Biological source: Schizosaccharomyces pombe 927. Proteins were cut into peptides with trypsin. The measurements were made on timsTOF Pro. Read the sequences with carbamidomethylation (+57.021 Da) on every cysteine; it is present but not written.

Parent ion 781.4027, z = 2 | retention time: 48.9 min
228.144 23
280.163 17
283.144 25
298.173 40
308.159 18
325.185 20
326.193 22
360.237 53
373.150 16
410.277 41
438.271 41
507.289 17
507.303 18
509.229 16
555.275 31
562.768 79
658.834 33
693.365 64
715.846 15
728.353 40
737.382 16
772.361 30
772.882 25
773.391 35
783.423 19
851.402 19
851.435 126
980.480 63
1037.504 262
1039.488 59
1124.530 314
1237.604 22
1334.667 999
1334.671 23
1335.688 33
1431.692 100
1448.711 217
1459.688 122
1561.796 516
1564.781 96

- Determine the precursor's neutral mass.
  1560.791 Da, which is the difference m/z − 1.00728 multiplied by 2.

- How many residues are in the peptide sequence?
  Peptide length = 15 residues.

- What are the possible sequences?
  INPISGEASEGFKGR (firm, 99%)

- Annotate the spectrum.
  {"b3-NH3+": 308.159, "b3+": 325.185, "y3+": 360.237, "a4+": 410.277, "b4+": 438.271, "b5-H2O+": 507.289, "y4+": 507.303, "int. PISGEA": 555.275, "y11++": 562.768, "y13-H2O++": 658.834, "y6+": 693.365, "y14-H2O++": 715.846, "precursor-NH3++": 772.882, "y8+": 851.435, "y9+": 980.480, "y10+": 1037.504, "y11+": 1124.530, "y12+": 1237.604, "y13+": 1334.671, "y14-NH3+": 1431.692, "y14+": 1448.711, "precursor+": 1561.796}